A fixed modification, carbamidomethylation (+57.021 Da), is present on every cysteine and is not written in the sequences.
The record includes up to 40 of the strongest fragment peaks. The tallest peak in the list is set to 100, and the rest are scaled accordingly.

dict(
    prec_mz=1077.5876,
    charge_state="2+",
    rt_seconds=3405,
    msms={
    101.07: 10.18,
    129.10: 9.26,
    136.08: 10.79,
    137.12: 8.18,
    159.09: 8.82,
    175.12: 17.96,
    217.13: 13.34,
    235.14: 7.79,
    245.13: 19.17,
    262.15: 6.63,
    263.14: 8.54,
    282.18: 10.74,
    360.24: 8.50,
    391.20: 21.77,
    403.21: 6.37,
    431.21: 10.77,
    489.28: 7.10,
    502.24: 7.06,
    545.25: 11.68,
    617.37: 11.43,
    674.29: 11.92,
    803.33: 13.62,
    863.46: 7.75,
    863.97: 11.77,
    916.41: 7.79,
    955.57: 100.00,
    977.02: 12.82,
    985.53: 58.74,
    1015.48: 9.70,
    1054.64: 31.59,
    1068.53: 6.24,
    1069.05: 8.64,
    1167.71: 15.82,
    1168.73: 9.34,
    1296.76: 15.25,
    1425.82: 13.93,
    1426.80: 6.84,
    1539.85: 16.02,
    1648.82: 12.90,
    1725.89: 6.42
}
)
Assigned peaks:
- imm. Q, 101.07
- imm. W, 159.09
- y1, 175.12
- internal-PF-CO, 217.13
- internal-PF, 245.13
- b3, 282.18
- y3, 360.24
- internal-PFW, 431.21
- y4, 489.28
- internal-PFWN, 545.25
- y5, 617.37
- internal-PFWNE, 674.29
- internal-PFWNEE, 803.33
- y14++, 863.46
- y14++ iso1, 863.97
- y8, 955.57
- y16-NH3++, 977.02
- y16++, 985.53
- y9, 1054.64
- y10, 1167.71
- y11, 1296.76
- y12, 1425.82
- y13, 1539.85
Possible identities:
* ALPFWNEEIVPQIKEGKR | 0.99
Calculated monoisotopic mass: 2153.1633 Da
Mass error: -1.2 ppm
Intensity explained: 74%
Backbone bonds with an ion: 13 of 17
Neutral mass: 2153.161 Da

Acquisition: The sample derives from Homo sapiens. Experimental condition: material: cell lysate; method: SILAC, Q Exactive; silac pair: MCF-10A vs MCF-7. Proteins were cut into peptides with trypsin. Acquired with HCD fragmentation.